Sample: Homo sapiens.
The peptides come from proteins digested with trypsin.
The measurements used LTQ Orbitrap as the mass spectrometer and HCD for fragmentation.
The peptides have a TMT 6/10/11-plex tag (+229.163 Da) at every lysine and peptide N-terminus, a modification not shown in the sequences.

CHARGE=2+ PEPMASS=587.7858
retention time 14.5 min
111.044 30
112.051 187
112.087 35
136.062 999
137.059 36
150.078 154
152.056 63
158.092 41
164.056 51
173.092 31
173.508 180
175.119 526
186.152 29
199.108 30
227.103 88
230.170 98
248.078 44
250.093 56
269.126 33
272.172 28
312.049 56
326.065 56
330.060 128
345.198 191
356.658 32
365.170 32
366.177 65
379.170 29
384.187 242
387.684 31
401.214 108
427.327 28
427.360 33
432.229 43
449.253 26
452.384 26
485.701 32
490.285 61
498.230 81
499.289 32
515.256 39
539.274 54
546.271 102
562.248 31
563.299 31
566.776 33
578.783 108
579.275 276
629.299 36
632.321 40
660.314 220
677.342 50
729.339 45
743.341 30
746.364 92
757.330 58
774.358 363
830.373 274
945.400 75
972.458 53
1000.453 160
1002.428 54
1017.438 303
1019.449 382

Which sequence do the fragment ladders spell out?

A precursor at m/z 587.7858 with charge 2+ means a neutral mass of 1173.557 Da.

Beginning at water plus a proton (19.018), read the y ions from the C-terminus:
y1 175.119: +156.101 = R
y3 401.214: +226.095 = a mass that would fit E + P
y4 515.256: +114.042 = N
y5 629.299: +114.043 = N
y6 743.341: +114.042 = N
y7 830.373: +87.032 = S
Remainder from the last y ion to MH+: 344.19 = D with the terminal +229.16

b series, reading in from the N-terminus, initial value a proton (1.007):
b1 345.198: +344.191 = D with the terminal +229.16
b2 432.229: +87.031 = S
b3 546.271: +114.042 = N
b4 660.314: +114.043 = N
b5 774.358: +114.044 = N
b7 1000.453: +226.095 = a mass that would fit E + P
How far from the last b ion to MH+ minus water? 156.10 = R

That gives DSNNN[gap 226.095]R; these steps do not settle the rest.

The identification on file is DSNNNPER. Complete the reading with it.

PE weighs 226.095, for the gap of 226.095.
Whole peptide: calculated 1173.558 Da, measured 1173.557.

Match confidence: 0.99
Peaks accounted for:
y(1)	175.119
y(3)	401.214
y(4)	515.256
y(5)	629.299
y(6)	743.341
y(7)	830.373
b(1)	345.198
b(2)	432.229
b(3)	546.271
b(4)	660.314
b(5)	774.358
b(7)	1000.453
y(1)-NH3	158.092
y(3)-NH3	384.187
y(4)-NH3	498.230
b(5)-NH3	757.330
a(4)	632.321
a(5)	746.364
a(7)	972.458
precursor-H2O^2	578.783
precursor-NH3^2	579.275
int PE-CO	199.108
int PE	227.103
imm. R-NH3	112.087
cleaved tag	230.170